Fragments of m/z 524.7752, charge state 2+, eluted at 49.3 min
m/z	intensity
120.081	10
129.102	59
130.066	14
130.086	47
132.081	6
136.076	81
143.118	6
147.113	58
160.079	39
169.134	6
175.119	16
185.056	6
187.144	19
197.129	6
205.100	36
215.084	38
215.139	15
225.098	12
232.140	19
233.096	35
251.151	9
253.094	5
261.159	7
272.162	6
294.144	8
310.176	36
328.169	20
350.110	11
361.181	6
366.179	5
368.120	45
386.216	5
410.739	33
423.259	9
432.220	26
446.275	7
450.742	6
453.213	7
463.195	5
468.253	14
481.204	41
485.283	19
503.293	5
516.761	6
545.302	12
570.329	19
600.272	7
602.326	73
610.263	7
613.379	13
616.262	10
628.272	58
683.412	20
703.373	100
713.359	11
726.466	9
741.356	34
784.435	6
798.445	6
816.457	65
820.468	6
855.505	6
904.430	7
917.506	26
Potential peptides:
* MTLTGLAEGR - confident
Formula: C43H77N13O15S; Calculated mass: 1047.5383 Da; Cleavages seen: 9 of 9; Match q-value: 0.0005; Observed mass: 1047.536 Da
What each peak is:
120.081	10	unknown
129.102	59	unknown
130.066	14	unknown
130.086	47	unknown
132.081	6	unknown
136.076	81	unknown
143.118	6	unknown
147.113	58	unknown
160.079	39	unknown
169.134	6	unknown
175.119	16	y1+
185.056	6	unknown
187.144	19	unknown
197.129	6	unknown
205.100	36	a2+
215.084	38	b2-H2O+
215.139	15	unknown
225.098	12	unknown
232.140	19	y2+
233.096	35	b2+
251.151	9	unknown
253.094	5	unknown
261.159	7	unknown
272.162	6	LTG internal
294.144	8	unknown
310.176	36	unknown
328.169	20	b3-H2O+
350.110	11	unknown
361.181	6	y3+
366.179	5	unknown
368.120	45	unknown
386.216	5	unknown
410.739	33	unknown
423.259	9	unknown
432.220	26	y4+
446.275	7	unknown
450.742	6	y9-NH3++
453.213	7	unknown
463.195	5	unknown
468.253	14	unknown
481.204	41	unknown
485.283	19	unknown
503.293	5	unknown
516.761	6	unknown
545.302	12	y5+
570.329	19	unknown
600.272	7	unknown
602.326	73	y6+
610.263	7	unknown
613.379	13	unknown
616.262	10	unknown
628.272	58	unknown
683.412	20	unknown
703.373	100	y7+
713.359	11	unknown
726.466	9	unknown
741.356	34	unknown
784.435	6	unknown
798.445	6	y8-H2O+
816.457	65	y8+
820.468	6	unknown
855.505	6	unknown
904.430	7	unknown
917.506	26	y9+
Probably mixed in: DDHLFLYK [z=2] - 147.113 y1+, 310.176 y2+, 368.120 b3+, 423.259 y3+, 481.204 b4+, 570.329 y4+, 628.272 b5+, 683.412 y5+, 741.356 b6+, 820.468 y6+

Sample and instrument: Sample from Dicentrarchus labrax. Conditions of this sample: material: blood serum. Proteolytic enzyme: trypsin. Spectrometer: Orbitrap Exploris 480.